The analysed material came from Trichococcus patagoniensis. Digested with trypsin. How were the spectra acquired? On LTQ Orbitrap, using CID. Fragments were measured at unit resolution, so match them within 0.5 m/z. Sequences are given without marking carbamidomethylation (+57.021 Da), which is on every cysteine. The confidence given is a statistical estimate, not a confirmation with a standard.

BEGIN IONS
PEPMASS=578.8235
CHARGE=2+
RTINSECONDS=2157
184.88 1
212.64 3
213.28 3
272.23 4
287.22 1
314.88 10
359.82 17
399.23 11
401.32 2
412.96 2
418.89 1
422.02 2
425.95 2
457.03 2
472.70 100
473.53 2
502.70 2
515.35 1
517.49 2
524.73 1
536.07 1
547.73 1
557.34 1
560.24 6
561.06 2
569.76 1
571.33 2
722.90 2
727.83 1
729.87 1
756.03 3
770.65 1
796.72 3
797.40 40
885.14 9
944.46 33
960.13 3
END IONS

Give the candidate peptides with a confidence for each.
IVFPEGLEPR
Confidence in the match: 99%

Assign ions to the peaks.
y8^2 472.70
y7 797.40
y8 944.46
y7^2 399.23
b8 885.14
y2 272.23
b2 213.28
y5 571.33
b4 457.03